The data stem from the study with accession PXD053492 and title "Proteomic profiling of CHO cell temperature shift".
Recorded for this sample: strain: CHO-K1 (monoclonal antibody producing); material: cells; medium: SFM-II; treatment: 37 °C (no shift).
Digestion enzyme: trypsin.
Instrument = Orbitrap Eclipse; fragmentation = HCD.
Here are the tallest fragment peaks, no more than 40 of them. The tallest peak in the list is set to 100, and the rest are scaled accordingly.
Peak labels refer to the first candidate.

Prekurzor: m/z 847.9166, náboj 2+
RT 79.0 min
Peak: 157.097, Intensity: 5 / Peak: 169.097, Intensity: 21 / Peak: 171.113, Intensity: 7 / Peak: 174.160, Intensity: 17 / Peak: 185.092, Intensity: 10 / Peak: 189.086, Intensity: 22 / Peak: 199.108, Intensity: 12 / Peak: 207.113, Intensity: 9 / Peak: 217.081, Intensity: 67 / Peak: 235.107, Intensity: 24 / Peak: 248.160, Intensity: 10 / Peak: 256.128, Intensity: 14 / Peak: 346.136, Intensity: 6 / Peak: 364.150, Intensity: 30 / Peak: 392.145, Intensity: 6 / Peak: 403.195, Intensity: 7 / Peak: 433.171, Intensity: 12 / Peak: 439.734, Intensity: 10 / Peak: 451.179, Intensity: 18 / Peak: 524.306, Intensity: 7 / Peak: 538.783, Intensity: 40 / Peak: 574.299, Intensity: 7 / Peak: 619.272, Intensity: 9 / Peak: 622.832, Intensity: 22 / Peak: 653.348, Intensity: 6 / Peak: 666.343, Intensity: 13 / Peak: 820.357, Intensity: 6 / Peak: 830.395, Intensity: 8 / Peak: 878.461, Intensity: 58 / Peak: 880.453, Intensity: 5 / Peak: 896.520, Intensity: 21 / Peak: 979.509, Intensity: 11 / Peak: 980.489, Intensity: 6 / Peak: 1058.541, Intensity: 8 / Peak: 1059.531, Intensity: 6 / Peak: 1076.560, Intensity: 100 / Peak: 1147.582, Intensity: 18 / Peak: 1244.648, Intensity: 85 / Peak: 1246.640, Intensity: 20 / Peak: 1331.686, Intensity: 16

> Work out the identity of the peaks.
248.160 [y2 +TK] | 524.306 [y4 +YL] | 653.348 [y5 +E] | 878.461 [y7 +PQ] | 439.734 [y7^2+] | 979.509 [y8 +T] | 1076.560 [y9 +P] | 538.783 [y9^2+] | 574.299 [y10^2+ +A] | 1244.648 [y11 +P] | 622.832 [y11^2+] | 1331.686 [y12 +S] | 666.343 [y12^2+] | 217.081 [b2 +SE] | 364.150 [b3 +F] | 451.179 [b4 +S] | 619.272 [b6 +PA] | 1058.541 [y9-H2O] | 1059.531 [y9-NH3] | 346.136 [b3-H2O] | 433.171 [b4-H2O] | 189.086 [a2] | 157.097 [internal SP-CO] | 169.097 [internal PA] | 171.113 [internal PT-CO] | 185.092 [internal SP] | 199.108 [internal PT] | 207.113 [internal FS-CO] | 235.107 [internal FS] | 256.128 [internal SPA] | 403.195 [internal FSPA]

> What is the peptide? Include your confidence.
SEFSPAPTPQEYLTK
Confidence: confident